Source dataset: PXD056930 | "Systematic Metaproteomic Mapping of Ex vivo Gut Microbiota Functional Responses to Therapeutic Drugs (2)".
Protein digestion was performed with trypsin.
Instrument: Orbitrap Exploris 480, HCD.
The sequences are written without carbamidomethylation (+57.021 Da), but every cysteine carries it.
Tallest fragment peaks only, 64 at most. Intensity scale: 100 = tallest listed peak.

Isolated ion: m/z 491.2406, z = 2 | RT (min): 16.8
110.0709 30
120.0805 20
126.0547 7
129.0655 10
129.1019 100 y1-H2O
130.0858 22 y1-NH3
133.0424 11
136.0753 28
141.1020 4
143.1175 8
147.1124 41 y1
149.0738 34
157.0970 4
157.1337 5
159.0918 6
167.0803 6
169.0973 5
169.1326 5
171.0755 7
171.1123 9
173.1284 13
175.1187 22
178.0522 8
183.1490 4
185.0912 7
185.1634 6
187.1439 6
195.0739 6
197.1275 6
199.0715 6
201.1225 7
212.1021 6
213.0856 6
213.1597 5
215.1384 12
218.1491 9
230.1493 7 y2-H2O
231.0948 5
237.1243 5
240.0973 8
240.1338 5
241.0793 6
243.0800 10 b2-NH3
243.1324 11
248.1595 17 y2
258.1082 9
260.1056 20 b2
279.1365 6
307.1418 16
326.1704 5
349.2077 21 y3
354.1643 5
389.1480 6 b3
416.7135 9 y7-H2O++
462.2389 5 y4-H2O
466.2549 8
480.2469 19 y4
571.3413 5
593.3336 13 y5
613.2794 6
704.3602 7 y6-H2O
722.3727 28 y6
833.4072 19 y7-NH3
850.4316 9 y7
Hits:
#1 MQEIMTTK, 99%
Theoretical neutral mass: 980.4671 Da | Backbone bonds with an ion: 7 of 7 | Measured neutral mass: 980.467 Da